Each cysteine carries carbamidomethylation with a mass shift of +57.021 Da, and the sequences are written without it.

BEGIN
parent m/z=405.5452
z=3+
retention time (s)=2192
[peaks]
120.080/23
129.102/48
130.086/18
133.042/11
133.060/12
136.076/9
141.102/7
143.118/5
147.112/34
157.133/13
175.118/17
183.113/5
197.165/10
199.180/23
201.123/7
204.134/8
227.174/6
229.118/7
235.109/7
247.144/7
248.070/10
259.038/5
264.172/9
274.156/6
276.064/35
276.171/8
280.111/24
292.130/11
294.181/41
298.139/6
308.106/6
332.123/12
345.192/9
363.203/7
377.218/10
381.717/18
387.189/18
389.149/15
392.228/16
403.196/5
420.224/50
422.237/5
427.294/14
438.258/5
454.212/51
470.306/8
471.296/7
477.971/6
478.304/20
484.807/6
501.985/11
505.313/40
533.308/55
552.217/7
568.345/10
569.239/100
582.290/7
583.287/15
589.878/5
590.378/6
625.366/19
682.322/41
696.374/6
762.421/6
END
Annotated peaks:
immonium F	120.080
y(1)-H2O	129.102
y(1)-NH3	130.086
immonium C(cam)	133.042
immonium Y	136.076
y(1)	147.112
int IL-CO	199.180
int LD-CO	201.123
int IL	227.174
int LD	229.118
int YA	235.109
int DC-CO	248.070
a(2)	264.172
b(2)-H2O	274.156
int DC	276.064
y(2)-H2O	276.171
int CF-CO	280.111
int YAG	292.130
y(2)	294.181
int CF	308.106
b(3)-H2O	345.192
b(3)	363.203
int LDC	389.149
a(4)	392.228
b(4)-NH3	403.196
b(4)	420.224
y(3)	454.212
a(5)	505.313
b(5)	533.308
y(4)-NH3	552.217
y(4)	569.239
y(5)	682.322
Best candidate: KYAGILDCFK, 0.99
Modified residues: only the fixed ones; Elemental formula: C56H87N13O15S; Theoretical neutral mass: 1213.6165 Da; Mass error: -2.3 ppm; Backbone bonds with an ion: 7 of 9; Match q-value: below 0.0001; Protein match: ADP,ATP carrier protein 2 (PET9, P18239); Species: Saccharomyces cerevisiae; Observed mass: 1213.614 Da

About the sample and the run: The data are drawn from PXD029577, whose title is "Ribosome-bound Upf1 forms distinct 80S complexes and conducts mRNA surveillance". Sample organism: Saccharomyces cerevisiae. RNase I-digested lysates; anti-FLAG immunopurification of ribosomes; sucrose cushion pelleting; short SDS-PAGE, in-gel trypsin digestion; nanoLC C18 reversed-phase, 60 min gradient; data-dependent HCD MS/MS on Orbitrap Fusion Lumos or Q Exactive. The sample: method: Orbitrap Fusion Lumos, C-terminal FLAG tag dataset. The peptides come from proteins digested with trypsin.